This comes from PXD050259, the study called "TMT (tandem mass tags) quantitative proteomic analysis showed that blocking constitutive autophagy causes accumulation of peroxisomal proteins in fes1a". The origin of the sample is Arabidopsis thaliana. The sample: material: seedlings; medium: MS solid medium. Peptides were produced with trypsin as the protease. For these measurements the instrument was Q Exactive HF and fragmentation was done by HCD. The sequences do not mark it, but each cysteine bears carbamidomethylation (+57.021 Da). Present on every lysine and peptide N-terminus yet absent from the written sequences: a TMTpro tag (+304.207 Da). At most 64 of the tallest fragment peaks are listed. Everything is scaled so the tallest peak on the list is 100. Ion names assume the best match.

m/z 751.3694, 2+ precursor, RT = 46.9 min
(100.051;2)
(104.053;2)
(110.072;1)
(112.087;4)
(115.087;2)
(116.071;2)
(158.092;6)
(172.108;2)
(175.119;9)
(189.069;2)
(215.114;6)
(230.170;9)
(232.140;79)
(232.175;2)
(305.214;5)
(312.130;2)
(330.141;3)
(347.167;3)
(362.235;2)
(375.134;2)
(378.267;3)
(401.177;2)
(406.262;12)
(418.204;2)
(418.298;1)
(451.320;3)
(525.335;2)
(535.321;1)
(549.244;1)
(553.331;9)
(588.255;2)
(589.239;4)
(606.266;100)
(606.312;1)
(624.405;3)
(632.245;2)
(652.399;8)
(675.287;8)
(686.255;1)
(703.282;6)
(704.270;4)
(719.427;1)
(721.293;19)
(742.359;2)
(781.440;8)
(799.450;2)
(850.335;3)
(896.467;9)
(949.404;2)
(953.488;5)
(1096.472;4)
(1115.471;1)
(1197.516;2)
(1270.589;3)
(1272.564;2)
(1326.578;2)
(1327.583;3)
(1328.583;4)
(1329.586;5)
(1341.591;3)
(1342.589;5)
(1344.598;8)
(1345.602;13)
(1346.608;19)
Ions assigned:
175.119  y(1)
232.140  y(2)
347.167  y(3)
418.204  y(4)
549.244  y(5)
606.266  y(6)
721.293  y(7)
850.335  y(8)
949.404  y(9)
1096.472  y(10)
406.262  b(1)
553.331  b(2)
652.399  b(3)
781.440  b(4)
896.467  b(5)
953.488  b(6)
1270.589  b(9)
158.092  y(1)-NH3
215.114  y(2)-NH3
330.141  y(3)-NH3
401.177  y(4)-NH3
588.255  y(6)-H2O
589.239  y(6)-NH3
703.282  y(7)-H2O
704.270  y(7)-NH3
535.321  b(2)-H2O
378.267  a(1)
525.335  a(2)
624.405  a(3)
742.359  precursor-H2O^2
189.069  int. GM
375.134  int. N[+0.9840]GMA
104.053  imm. M
112.087  imm. R-NH3
305.214  cleaved tag
Proposed sequence: TFVEN[+0.9840]GMADGR
Conf.: almost certain, 99%
PTMs: deamidation on N5 | Elemental formula: C57[13C]7H101N15[15N]2O22S | Calculated monoisotopic mass: 1500.7203 Da | Matched intensity: 75% | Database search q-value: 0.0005 | Observed mass: 1500.724 Da | Order not shown by the fragments: none